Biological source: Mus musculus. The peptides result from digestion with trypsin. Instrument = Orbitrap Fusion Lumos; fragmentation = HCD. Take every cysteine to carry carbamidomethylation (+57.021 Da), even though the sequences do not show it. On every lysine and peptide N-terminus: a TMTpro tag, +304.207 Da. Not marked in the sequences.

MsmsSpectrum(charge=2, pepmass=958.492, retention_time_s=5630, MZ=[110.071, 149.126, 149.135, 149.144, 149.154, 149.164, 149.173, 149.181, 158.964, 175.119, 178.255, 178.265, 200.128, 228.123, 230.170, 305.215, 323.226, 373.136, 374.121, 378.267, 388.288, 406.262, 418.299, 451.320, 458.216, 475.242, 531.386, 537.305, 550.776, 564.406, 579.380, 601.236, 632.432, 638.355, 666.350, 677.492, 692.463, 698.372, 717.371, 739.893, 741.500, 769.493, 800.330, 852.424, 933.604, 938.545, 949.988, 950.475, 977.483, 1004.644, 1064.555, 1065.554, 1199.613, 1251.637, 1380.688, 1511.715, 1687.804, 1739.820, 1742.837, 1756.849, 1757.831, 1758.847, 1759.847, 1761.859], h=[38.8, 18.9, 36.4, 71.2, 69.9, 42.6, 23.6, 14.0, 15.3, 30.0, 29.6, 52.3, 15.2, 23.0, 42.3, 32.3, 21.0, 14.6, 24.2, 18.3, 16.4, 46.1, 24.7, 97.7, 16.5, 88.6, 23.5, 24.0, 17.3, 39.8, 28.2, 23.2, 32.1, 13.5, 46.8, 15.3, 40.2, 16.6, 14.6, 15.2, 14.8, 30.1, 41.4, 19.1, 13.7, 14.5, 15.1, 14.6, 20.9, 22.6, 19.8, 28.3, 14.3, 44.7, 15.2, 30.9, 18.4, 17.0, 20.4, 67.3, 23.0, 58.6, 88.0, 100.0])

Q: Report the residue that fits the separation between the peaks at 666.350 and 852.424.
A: They sit 186.074 apart, and that matches tryptophan (W) (residue mass 186.079).

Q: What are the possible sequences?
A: TMEWFTVLEHYR
Conf.: 99%

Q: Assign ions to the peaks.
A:
immonium H 110.07
y1 175.12
cleaved tag 305.22
a1 378.27
b1 406.26
y3-17 458.22
y3 475.24
b2 537.31
a3 638.36
b3 666.35
y5 717.37
b4 852.42
prec-17^2 949.99
y8 1064.56
b7 1199.61